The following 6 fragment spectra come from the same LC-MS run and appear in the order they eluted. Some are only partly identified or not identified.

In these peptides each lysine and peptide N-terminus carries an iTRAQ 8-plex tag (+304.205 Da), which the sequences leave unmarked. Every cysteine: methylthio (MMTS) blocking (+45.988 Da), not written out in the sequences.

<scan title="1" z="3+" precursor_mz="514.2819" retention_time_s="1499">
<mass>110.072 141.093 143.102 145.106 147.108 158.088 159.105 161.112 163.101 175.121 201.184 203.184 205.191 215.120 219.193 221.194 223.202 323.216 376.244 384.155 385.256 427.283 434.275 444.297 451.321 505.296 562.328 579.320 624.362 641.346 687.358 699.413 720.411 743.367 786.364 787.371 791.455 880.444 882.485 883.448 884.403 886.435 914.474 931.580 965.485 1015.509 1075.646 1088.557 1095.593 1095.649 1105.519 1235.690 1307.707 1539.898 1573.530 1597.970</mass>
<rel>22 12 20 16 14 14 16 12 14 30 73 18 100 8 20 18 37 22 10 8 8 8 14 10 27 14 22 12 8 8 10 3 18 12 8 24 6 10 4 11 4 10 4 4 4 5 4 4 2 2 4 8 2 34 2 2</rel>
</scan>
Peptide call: no reliable match

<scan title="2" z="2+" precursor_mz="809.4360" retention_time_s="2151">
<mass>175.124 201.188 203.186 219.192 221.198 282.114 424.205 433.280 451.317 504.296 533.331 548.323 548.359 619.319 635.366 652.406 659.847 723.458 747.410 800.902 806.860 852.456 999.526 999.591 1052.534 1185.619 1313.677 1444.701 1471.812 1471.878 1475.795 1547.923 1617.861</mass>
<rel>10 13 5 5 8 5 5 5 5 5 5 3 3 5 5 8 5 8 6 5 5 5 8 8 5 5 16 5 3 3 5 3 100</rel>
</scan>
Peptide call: no confident match

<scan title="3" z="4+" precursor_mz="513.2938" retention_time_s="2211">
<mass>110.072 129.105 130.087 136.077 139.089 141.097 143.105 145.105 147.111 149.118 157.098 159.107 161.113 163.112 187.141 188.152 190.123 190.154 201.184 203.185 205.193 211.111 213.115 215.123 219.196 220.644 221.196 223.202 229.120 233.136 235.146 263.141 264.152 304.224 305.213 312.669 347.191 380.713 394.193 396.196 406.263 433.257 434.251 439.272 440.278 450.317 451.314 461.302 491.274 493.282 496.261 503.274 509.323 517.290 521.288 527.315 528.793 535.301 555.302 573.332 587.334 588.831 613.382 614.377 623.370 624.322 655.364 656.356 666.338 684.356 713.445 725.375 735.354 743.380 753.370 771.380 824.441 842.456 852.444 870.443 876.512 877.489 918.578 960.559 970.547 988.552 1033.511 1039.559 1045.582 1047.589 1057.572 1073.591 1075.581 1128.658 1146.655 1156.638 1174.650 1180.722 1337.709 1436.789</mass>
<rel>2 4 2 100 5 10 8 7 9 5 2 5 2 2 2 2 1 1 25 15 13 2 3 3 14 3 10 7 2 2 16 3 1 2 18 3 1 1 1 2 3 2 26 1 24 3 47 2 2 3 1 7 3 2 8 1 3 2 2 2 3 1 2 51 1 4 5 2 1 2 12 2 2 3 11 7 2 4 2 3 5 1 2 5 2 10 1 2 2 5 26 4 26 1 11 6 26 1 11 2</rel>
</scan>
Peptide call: unknown

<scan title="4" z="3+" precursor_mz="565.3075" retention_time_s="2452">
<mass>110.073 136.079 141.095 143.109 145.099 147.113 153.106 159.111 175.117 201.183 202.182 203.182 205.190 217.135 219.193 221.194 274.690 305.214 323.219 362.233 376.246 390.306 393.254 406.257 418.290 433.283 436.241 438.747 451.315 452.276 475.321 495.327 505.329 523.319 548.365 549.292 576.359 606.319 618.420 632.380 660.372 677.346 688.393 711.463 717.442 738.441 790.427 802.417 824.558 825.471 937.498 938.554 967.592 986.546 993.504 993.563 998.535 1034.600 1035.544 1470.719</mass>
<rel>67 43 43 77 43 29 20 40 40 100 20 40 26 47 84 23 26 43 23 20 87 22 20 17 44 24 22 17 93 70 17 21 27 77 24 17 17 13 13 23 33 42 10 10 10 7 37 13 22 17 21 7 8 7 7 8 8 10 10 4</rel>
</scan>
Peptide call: AFHPFIAGPYNR
Probability correct: 0.85
Modified residues: only the fixed ones
Intensity explained: 27%
Peak identities:
110.073 → imm(H)
175.117 → y1
305.214 → tag ion
376.246 → b1
495.327 → a2
523.319 → b2
632.380 → a3
660.372 → b3
677.346 → y6
790.427 → y7
937.498 → y8

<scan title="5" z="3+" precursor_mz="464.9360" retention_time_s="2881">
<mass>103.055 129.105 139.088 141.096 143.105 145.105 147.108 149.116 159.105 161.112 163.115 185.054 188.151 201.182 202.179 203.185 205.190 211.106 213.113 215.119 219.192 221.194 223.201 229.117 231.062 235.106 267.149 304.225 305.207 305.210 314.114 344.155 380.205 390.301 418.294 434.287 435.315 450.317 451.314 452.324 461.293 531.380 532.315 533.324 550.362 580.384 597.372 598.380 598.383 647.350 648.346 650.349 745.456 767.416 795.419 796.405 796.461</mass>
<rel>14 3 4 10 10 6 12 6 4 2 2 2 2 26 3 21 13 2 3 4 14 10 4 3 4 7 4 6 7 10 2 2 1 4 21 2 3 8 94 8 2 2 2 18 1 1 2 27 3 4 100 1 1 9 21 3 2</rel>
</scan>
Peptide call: unidentified

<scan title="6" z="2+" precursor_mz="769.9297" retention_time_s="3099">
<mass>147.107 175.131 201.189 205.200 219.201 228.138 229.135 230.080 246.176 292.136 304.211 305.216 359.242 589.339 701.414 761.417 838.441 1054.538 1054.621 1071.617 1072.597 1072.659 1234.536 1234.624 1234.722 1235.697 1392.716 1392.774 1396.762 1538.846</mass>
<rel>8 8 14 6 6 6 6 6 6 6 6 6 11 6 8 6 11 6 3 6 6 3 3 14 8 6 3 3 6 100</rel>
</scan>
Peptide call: none found

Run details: Species: Homo sapiens. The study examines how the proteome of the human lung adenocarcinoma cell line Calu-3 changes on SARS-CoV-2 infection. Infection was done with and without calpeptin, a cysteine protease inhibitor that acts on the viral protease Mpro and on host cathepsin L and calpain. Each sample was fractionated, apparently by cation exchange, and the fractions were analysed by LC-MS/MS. Sample details: strain: Calu-3; material: cells. Proteolysis was carried out with trypsin. Acquisition was done on TripleTOF 5600.